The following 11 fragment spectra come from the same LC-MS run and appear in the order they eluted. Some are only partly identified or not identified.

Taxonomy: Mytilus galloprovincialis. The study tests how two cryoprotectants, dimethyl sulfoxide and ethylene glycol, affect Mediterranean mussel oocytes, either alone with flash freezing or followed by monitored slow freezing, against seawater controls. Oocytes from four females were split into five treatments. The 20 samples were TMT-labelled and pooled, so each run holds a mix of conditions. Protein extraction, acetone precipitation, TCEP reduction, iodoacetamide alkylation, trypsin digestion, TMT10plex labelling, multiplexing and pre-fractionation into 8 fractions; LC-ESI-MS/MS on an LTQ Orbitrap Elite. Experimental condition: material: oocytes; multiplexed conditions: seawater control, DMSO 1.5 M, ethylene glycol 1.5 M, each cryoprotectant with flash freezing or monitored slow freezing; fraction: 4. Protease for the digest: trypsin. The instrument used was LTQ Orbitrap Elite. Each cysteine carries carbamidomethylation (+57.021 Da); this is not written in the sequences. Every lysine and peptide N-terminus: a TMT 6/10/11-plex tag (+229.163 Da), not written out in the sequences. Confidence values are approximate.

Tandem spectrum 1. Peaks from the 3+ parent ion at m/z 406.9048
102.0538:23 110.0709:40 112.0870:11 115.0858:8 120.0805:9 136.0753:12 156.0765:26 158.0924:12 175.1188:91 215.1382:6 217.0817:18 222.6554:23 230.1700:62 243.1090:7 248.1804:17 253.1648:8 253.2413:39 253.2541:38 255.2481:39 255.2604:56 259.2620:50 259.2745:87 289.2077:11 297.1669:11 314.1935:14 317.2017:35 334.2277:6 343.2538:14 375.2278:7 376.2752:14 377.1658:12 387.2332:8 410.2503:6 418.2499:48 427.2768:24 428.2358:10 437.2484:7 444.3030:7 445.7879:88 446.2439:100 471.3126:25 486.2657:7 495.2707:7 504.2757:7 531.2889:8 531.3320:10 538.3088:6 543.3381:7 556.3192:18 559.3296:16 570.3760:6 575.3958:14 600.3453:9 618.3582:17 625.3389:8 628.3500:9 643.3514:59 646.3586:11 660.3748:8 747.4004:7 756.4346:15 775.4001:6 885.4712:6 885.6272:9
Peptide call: unknown

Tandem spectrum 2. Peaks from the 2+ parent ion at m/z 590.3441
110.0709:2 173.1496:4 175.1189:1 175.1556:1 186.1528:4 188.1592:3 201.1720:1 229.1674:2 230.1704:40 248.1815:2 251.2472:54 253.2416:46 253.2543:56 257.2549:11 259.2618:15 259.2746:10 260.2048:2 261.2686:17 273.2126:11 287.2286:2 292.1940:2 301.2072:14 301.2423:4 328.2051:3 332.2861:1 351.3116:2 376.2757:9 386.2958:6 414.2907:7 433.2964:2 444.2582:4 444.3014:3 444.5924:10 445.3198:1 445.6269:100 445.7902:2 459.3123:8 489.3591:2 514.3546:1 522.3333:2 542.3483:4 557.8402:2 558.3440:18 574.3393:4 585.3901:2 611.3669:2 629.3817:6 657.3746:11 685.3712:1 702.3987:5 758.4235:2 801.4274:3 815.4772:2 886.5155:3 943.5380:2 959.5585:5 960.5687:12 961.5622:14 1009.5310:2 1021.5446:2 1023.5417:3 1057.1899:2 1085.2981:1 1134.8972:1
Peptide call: not identified

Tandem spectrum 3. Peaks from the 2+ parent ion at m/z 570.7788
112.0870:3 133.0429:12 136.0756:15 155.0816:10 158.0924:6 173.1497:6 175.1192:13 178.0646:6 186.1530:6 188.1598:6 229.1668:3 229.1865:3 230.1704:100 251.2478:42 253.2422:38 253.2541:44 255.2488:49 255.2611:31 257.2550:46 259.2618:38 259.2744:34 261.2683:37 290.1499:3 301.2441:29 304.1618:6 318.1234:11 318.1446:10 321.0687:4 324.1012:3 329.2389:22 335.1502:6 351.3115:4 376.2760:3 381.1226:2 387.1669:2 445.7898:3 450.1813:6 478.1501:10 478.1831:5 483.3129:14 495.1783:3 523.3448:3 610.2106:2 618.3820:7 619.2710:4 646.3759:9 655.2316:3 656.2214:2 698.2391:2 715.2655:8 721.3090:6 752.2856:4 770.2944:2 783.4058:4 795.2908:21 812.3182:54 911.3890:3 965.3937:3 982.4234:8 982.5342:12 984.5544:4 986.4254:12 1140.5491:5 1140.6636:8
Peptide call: VPGYCCR, probability 0.90
Matched intensity: 41%; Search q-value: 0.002; Protein match: Tetraspanin-18 (MGAL_10B049600, A0A8B6H2G9); Location: 192-198; Protein's organism: Mytilus galloprovincialis
Peak annotations:
175.1192  y1+
335.1502  y2+
495.1783  y3+
715.2655  y5+
812.3182  y6+
329.2389  b1+
483.3129  b3+
646.3759  b4+
158.0924  y1-NH3+
318.1234  y2-NH3+
478.1501  y3-NH3+
698.2391  y5-NH3+
795.2908  y6-NH3+
301.2441  a1+
618.3820  a4+
1140.5491  p+
318.1446  internal PGY
381.1226  internal GYC
112.0870  immonium R-NH3
133.0429  immonium C(cam)
136.0756  immonium Y
230.1704  intact tag

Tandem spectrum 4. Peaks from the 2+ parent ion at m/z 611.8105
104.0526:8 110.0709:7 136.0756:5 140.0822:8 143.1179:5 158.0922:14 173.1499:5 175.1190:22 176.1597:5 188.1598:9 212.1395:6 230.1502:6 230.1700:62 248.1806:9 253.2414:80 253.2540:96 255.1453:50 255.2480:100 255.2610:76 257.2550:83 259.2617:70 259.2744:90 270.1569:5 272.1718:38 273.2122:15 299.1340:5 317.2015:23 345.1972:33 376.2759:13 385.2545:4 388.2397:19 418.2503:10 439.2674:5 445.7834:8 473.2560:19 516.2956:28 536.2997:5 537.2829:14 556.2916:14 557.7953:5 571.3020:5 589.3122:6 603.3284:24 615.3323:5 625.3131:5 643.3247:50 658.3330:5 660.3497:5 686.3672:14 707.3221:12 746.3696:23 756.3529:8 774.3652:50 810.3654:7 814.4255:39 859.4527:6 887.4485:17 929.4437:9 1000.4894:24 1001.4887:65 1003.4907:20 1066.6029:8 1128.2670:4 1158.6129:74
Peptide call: DQM[+15.9949]SMIPR, probability 0.99
Matched intensity: 33%; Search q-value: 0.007; Protein match: Tetraspanin-18 (MGAL_10B049600, A0A8B6H2G9); Location: 447-454; Protein's organism: Mytilus galloprovincialis
Peak annotations:
175.1190  y1+
272.1718  y2+
385.2545  y3+
516.2956  y4+
603.3284  y5+
345.1972  b1+
473.2560  b2+
707.3221  b4+
158.0922  y1-NH3+
255.1453  y2-NH3+
686.3672  y6-CH4SO+
814.4255  y7-CH4SO+
556.2916  b3-CH4SO+
643.3247  b4-CH4SO+
774.3652  b5-CH4SO+
887.4485  b6-CH4SO+
317.2015  a1+
104.0526  immonium M
230.1700  intact tag

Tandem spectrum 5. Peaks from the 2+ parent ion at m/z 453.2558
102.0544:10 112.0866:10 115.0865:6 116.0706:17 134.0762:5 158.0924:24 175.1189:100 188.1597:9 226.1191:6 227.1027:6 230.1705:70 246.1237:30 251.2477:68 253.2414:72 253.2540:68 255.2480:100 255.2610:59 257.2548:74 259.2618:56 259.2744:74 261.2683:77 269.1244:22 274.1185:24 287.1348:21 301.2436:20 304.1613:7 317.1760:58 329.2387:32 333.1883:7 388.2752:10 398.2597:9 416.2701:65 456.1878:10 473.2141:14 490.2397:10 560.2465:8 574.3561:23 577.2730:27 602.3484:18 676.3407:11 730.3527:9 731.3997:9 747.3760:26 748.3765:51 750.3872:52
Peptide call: unassigned

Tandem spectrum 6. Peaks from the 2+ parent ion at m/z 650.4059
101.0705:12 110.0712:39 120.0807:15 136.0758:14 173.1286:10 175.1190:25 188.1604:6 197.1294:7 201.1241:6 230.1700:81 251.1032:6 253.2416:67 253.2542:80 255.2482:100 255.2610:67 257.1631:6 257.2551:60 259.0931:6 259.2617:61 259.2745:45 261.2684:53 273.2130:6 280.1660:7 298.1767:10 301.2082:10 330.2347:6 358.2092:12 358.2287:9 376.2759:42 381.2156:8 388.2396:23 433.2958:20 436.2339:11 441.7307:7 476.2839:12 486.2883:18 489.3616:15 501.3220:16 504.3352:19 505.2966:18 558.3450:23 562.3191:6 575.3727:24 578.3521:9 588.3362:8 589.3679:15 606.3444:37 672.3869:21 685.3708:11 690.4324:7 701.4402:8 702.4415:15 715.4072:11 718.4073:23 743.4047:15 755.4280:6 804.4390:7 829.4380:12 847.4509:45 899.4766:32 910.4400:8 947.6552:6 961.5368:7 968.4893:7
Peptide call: no reliable match
A peptide near this m/z would explain some peaks: ASIGNM[+15.9949]NGIEEITTVR [z=3] - y1+ 175.1190, b2+ 388.2396, y4+ 476.2839, b3+ 501.3220, b4+ 558.3450, y5+ 589.3679, b5+ 672.3869, y6+ 718.4073, y7+ 847.4509

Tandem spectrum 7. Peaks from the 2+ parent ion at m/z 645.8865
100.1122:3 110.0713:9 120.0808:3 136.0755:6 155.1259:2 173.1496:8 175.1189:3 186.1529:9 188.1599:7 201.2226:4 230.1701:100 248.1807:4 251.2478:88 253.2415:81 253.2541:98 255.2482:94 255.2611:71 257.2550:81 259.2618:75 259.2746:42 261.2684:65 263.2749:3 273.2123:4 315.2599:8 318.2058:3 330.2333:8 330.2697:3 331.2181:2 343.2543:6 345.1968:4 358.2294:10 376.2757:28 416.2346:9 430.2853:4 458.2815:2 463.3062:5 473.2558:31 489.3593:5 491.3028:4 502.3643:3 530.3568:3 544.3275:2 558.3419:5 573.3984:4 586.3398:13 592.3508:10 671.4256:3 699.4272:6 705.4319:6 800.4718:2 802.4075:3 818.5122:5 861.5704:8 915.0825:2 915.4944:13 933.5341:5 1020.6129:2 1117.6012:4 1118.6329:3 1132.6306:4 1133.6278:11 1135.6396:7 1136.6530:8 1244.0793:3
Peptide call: QDLLTDK, probability 0.90
Matched intensity: 22%; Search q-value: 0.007; Protein match: Oligosaccharyltransferase complex subunit gamma (MGAL_10B039783, A0A8B6DQT8); Location: 34-40; Protein's organism: Mytilus galloprovincialis
Peak annotations:
376.2757  y1+
491.3028  y2+
592.3508  y3+
705.4319  y4+
818.5122  y5+
358.2294  b1+
473.2558  b2+
586.3398  b3+
699.4272  b4+
800.4718  b5+
915.4944  b6+
330.2333  a1+
558.3419  a3+
671.4256  a4+
230.1701  intact tag

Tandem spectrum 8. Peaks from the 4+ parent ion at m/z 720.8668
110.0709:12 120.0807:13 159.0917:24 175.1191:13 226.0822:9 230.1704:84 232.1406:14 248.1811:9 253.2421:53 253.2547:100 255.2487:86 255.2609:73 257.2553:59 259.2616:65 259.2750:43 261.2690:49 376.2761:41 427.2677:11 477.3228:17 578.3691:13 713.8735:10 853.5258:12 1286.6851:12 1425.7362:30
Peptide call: EKHPWCEFAESAEDGATTK, probability 0.90
Matched intensity: 30%; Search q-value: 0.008
Peak annotations:
376.2761  y1+
477.3228  y2+
578.3691  y3+
853.5258  b3+
427.2677  b3++
1425.7362  b7+
110.0709  immonium H
120.0807  immonium F
159.0917  immonium W
230.1704  intact tag

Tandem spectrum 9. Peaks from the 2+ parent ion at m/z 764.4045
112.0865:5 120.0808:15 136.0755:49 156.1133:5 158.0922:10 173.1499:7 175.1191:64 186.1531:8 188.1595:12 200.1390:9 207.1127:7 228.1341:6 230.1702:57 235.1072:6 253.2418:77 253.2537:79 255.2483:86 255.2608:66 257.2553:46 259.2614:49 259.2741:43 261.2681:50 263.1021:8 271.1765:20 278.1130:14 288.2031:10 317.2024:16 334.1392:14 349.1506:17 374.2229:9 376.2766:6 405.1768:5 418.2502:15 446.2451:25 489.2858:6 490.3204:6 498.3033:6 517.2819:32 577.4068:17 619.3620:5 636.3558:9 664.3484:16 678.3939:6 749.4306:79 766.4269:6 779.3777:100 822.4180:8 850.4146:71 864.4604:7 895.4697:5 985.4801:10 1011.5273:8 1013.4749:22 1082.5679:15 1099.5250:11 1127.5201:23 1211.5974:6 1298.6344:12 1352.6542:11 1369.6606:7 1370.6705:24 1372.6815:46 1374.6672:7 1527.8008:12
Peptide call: SEAFDAYNILR, probability 0.99
Matched intensity: 54%; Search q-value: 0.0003; Protein match: Nuclear pore complex protein Nup210 (MGAL_10B008439, A0A8B6F7I0); Location: 112-122; Protein's organism: Mytilus galloprovincialis
Peak annotations:
175.1191  y1+
288.2031  y2+
678.3939  y5+
749.4306  y6+
864.4604  y7+
1011.5273  y8+
1082.5679  y9+
1211.5974  y10+
317.2024  b1+
446.2451  b2+
517.2819  b3+
664.3484  b4+
779.3777  b5+
850.4146  b6+
1013.4749  b7+
1127.5201  b8+
158.0922  y1-NH3+
271.1765  y2-NH3+
498.3033  y4-NH3+
418.2502  a2+
489.2858  a3+
636.3558  a4+
822.4180  a6+
985.4801  a7+
1099.5250  a8+
1527.8008  p+
200.1390  internal NI-CO
207.1127  internal AY-CO
228.1341  internal NI
235.1072  internal AY
263.1021  internal FD
278.1130  internal YN
334.1392  internal AFD
349.1506  internal AYN
405.1768  internal AFDA
112.0865  immonium R-NH3
120.0808  immonium F
136.0755  immonium Y
230.1702  intact tag

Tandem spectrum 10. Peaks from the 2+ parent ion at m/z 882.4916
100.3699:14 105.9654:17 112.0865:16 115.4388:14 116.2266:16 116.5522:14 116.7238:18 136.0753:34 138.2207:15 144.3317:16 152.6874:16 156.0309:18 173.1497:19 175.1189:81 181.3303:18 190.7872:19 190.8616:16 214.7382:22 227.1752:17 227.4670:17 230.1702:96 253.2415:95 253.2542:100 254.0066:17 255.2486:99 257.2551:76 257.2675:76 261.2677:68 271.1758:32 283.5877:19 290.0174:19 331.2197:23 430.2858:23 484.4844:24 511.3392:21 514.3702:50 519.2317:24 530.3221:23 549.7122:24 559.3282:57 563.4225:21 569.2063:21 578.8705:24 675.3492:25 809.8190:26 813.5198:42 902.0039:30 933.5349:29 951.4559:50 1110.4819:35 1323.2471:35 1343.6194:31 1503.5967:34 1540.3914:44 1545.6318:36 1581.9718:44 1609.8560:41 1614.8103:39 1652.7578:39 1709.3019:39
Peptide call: TVEYNDAIDLLLR, probability 0.85
Matched intensity: 24%; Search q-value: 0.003; Protein match: Nose resistant-to-fluoxetine protein N-terminal domain-containing protein (MGAL_10B001186, A0A8B6H643); Location: 49-61; Protein's organism: Mytilus galloprovincialis
Peak annotations:
175.1189  y1+
514.3702  y4+
813.5198  y7+
331.2197  b1+
430.2858  b2+
559.3282  b3+
951.4559  b6+
271.1758  y2-NH3+
112.0865  immonium R-NH3
136.0753  immonium Y
230.1702  intact tag

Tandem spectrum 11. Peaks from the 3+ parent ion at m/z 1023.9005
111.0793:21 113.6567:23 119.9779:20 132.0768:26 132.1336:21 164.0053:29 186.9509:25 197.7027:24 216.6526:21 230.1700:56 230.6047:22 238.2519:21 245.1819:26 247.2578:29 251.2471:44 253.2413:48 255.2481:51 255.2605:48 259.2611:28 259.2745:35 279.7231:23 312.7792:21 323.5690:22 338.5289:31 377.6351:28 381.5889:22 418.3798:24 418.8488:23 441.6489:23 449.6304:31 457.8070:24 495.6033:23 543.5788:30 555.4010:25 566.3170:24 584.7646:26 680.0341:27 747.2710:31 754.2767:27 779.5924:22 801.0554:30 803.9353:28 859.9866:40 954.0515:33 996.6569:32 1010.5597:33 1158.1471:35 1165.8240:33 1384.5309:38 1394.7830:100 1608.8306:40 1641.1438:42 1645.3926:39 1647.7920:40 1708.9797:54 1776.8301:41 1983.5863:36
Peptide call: none found